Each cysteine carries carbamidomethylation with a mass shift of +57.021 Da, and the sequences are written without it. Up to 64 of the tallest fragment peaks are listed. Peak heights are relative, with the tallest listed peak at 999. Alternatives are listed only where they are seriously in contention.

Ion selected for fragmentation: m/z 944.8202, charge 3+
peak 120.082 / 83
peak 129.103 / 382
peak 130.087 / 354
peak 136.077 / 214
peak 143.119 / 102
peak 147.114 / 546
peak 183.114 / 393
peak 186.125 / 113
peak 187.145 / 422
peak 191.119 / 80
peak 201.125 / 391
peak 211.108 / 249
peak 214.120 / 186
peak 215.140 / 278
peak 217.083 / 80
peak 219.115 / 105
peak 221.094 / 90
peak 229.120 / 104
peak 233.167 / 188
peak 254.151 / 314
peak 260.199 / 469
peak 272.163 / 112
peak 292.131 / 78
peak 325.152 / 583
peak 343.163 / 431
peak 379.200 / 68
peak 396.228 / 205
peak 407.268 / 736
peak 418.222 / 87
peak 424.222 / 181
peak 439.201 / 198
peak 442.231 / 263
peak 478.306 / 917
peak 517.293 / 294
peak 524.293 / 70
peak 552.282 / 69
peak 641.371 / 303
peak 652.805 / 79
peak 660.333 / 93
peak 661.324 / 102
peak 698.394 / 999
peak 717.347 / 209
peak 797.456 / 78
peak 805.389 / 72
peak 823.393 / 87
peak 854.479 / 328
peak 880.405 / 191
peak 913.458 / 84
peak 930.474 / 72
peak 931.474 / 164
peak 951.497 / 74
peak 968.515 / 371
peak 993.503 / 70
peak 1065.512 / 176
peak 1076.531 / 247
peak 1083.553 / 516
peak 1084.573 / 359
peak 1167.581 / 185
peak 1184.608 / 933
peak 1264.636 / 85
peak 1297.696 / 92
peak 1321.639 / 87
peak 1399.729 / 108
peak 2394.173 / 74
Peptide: EVNVYKSEDSLGLTITDNGVGYAFIK, high
Mass error: +5.6 ppm; Explained intensity: 78%; Cleavages seen: 16 of 25
Annotated peaks: {"y6": 698.394, "y11": 1184.608, "y4": 478.306, "y3": 407.268, "b3-H2O": 325.152, "y1": 147.114, "y10": 1083.553, "y2": 260.199, "b3": 343.163, "internal-LT-CO": 187.145, "a2": 201.125, "y1-H2O": 129.103, "y9": 968.515, "y1-NH3": 130.087, "y8": 854.479, "internal-GLT-H2O": 254.151, "y5": 641.371, "internal-LT": 215.140, "b4": 442.231, "b2-H2O": 211.108, "imm(Y)": 136.077, "internal-GYAF": 439.201, "internal-VN": 214.120, "y11-NH3": 1167.581, "b4-H2O": 424.222, "internal-VN-CO": 186.125, "internal-GLT": 272.163, "internal-AF": 219.115, "b2": 229.120, "b12(2+)": 661.324, "y12": 1297.696, "internal-GY": 221.094, "b12": 1321.639, "imm(F)": 120.082, "internal-AF-CO": 191.119, "internal-SE": 217.083, "b12-NH3(2+)": 652.805, "y7": 797.456, "internal-GYA": 292.131, "y9-NH3": 951.497, "internal-YKS": 379.200}

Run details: Taxon: Homo sapiens. Enzymatic digestion was performed using trypsin. Precursor fragmentation: HCD.